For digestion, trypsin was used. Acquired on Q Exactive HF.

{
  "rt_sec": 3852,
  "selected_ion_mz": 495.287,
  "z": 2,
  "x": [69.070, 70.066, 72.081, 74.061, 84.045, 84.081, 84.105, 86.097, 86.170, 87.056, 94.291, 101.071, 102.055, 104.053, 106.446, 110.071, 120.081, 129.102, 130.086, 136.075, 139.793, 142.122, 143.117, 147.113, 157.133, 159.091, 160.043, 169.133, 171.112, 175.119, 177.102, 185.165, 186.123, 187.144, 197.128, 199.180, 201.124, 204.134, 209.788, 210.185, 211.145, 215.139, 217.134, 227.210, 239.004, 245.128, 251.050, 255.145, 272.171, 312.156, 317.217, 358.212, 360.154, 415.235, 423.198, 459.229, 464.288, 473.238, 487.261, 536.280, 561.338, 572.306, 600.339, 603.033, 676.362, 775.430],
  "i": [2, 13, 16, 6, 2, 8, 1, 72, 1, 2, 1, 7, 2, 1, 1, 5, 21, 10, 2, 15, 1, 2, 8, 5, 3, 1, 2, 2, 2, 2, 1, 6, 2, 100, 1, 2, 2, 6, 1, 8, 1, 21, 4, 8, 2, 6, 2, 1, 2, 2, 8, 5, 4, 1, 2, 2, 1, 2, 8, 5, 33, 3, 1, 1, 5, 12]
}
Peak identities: 70.07 (P immonium); 72.08 (V immonium); 74.06 (a1+); 84.08 (K-NH3 immonium); 86.10 (L/I immonium); 120.08 (F immonium); 129.10 (y1-H2O+); 130.09 (y1-NH3+); 143.12 (internal-LG-CO); 147.11 (y1+); 171.11 (internal-LG); 186.12 (y2-H2O+); 187.14 (a2+); 197.13 (b2-H2O+); 204.13 (y2+); 215.14 (b2+); 217.13 (internal-PF-CO); 245.13 (internal-PF); 312.16 (internal-VDP); 317.22 (y3+); 358.21 (internal-PFL); 360.15 (internal-DPF); 415.24 (internal-PFLG); 464.29 (y4+); 473.24 (internal-DPFL); 561.34 (y5+); 676.36 (y6+); 775.43 (y7+)
Likeliest peptide: TIVDPFLGK (secure, 99%)
Modified residues: none
Molecular formula: C47H76N10O13
Monoisotopic mass: 988.5593 Da
Intensity explained: 77%
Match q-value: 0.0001
Residues whose order the peaks leave open: T1-I2